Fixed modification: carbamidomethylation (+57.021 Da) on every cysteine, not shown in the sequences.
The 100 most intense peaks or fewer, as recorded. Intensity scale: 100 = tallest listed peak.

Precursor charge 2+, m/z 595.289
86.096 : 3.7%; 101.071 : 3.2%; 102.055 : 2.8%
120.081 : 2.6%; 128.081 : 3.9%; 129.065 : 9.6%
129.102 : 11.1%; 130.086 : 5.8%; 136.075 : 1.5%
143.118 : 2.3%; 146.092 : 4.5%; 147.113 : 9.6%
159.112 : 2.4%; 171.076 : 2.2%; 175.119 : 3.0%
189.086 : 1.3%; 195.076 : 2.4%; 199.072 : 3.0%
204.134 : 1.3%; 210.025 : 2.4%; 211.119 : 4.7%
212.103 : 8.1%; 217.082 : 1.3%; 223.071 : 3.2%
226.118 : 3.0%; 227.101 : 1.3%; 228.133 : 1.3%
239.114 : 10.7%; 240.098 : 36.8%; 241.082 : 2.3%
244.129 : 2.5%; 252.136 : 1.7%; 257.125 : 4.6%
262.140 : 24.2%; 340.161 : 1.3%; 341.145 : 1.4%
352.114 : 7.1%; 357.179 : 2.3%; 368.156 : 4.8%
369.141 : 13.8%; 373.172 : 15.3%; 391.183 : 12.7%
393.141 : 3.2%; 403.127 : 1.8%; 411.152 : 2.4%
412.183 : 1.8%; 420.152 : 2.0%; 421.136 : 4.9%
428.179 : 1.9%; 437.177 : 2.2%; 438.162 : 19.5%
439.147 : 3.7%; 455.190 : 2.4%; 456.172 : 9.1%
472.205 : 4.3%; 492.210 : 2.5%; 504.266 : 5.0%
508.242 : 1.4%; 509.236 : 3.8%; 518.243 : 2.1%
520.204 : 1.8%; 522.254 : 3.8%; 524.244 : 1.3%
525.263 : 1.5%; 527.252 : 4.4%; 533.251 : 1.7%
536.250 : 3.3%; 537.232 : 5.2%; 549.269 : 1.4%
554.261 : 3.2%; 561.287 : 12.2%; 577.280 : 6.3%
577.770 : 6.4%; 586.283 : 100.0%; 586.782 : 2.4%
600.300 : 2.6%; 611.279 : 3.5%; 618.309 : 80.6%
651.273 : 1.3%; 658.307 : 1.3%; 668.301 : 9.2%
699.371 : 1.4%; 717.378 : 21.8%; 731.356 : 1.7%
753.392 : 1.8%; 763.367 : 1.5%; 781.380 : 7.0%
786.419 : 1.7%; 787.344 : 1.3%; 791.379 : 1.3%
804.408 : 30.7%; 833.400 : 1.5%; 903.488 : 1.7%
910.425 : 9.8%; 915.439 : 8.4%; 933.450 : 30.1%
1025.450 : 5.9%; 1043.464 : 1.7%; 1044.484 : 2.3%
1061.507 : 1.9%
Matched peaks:
- precursor-H2O^2, 586.283
- y6, 618.309
- b2-NH3, 240.098
- y8, 804.408
- y9, 933.450
- y2, 262.140
- y7, 717.378
- y3-H2O, 373.172
- b3-NH3, 369.141
- y3, 391.183
- y5, 561.287
- y1-H2O, 129.102
- b2-H2O, 239.114
- b9-H2O, 910.425
- y1, 147.113
- b7-H2O, 668.301
- b4-NH3, 456.172
- y9-H2O, 915.439
- b8-H2O, 781.380
- b10-H2O, 1025.450
- y1-NH3, 130.086
- y4, 504.266
- b3-H2O, 368.156
- b2, 257.125
- y10-H2O^2, 522.254
- immonium L/I, 86.096
- b6-H2O, 611.279
- b5-H2O, 554.261
- a1, 101.071
- ES-H2O internal, 199.072
- immonium E, 102.055
- y6-H2O, 600.300
- y2-H2O, 244.129
- precursor-H2O^2+i, 586.782
- b4-H2O, 455.190
- y10-NH3, 1044.484
- GGIE internal, 357.179
- y10, 1061.507
- b10, 1043.464
- y7-H2O, 699.371
- GGI internal, 228.133
- ES-CO internal, 189.086
- ES internal, 217.082
Proposed peptide: QQESVGGIEDK
Confidence: high
Mods: none
Formula: C48H80N14O21
Theoretical neutral mass: 1188.5622 Da
Matched intensity: 75%
Bond coverage: 10 of 10
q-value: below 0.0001
Protein: Peroxygenase 5 (KIW84_061258, A0A9D5A3Y6)
Species: Pisum sativum
Order not shown by the fragments: none

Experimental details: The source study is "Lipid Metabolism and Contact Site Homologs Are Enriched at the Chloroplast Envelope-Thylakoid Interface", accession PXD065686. Sample species: Lathyrus oleraceus. Sample details: material: chloroplast membrane fraction; extract: sucrose gradient membrane fraction, in-gel tryptic digest. Proteins were subjected to digestion with trypsin. Measurements were performed with Orbitrap Eclipse as the instrument.